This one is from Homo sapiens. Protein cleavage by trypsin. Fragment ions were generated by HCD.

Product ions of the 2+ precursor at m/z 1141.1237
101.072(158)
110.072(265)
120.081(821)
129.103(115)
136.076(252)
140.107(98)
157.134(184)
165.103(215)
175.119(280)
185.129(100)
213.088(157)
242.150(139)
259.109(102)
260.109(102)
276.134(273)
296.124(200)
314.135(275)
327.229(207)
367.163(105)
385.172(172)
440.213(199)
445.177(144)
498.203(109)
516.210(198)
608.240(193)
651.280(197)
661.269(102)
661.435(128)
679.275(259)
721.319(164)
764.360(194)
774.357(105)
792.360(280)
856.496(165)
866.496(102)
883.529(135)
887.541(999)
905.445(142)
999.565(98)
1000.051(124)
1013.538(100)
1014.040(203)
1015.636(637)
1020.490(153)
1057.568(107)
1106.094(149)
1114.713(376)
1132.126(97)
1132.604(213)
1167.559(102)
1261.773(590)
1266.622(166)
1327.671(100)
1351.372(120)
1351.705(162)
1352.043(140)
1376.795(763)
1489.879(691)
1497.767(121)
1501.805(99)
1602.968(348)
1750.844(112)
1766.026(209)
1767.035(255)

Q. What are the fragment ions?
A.
175.119: y1 +R
661.435: y5
887.541: y7 +PE
1015.636: y8 +K
1114.713: y9 +V
1261.773: y10 +F
1376.795: y11 +D
1489.879: y12 +L
1602.968: y13 +L
1766.026: y14 +Y
883.529: y14^2
999.565: y16^2 +TM
385.172: b4
516.210: b5 +M
679.275: b6 +Y
792.360: b7 +L
905.445: b8 +L
1020.490: b9 +D
1167.559: b10 +F
1266.622: b11 +V
367.163: b4-H2O
498.203: b5-H2O
661.269: b6-H2O
774.357: b7-H2O
1750.844: b15-NH3
651.280: a6
1132.126: precursor-H2O^2
1132.604: precursor-NH3^2
213.088: internal PD
296.124: internal PDT-H2O
314.135: internal PDT
445.177: internal PDTM
608.240: internal PDTMY
120.081: imm. F
136.076: imm. Y
1767.035: y14 13C

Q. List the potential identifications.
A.
1. APDTMYLLDFVKPEFLLLR, 0.99

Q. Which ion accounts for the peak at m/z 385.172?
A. The annotation at m/z 385.172 is b4, which stands for the first 4 residues (APDT), charge 1+.